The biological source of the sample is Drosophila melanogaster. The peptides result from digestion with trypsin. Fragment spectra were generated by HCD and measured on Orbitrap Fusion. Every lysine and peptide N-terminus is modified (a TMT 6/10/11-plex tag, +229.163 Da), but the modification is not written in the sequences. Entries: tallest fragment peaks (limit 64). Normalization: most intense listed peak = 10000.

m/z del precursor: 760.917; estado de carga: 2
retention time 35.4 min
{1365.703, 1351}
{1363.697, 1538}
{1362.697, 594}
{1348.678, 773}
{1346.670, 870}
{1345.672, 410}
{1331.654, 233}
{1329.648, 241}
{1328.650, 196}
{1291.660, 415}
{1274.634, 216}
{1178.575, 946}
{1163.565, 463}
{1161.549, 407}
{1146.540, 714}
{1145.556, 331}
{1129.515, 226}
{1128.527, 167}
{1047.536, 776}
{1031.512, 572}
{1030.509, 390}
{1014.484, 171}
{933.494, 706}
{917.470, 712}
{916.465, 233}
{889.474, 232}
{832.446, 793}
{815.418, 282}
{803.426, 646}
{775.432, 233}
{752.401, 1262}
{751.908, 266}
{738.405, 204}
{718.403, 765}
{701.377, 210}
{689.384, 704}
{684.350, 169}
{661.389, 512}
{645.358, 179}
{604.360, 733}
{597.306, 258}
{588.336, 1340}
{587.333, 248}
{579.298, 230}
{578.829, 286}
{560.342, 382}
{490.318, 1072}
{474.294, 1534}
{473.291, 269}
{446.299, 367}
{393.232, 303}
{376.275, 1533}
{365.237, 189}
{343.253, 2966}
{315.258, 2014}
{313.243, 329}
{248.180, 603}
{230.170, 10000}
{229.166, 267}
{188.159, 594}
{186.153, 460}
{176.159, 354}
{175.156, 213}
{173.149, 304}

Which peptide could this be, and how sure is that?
{"LMNTNNNNK": "firm, 99%"}

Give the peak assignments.
230.170 cleaved tag; 315.258 a1+; 343.253 b1+; 376.275 y1+; 446.299 a2+; 473.291 y2-NH3+; 474.294 b2+; 490.318 y2+; 560.342 a3+; 587.333 y3-NH3+; 588.336 b3+; 604.360 y3+; 661.389 a4+; 689.384 b4+; 701.377 y4-NH3+; 718.403 y4+; 751.908 parent-H2O++; 752.401 parent-NH3++; 775.432 a5+; 803.426 b5+; 815.418 y5-NH3+; 832.446 y5+; 889.474 a6+; 916.465 y6-NH3+; 917.470 b6+; 933.494 y6+; 1014.484 b7-NH3+; 1030.509 y7-NH3+; 1031.512 b7+; 1047.536 y7+; 1128.527 b8-NH3+; 1145.556 b8+; 1161.549 y8-NH3+; 1178.575 y8+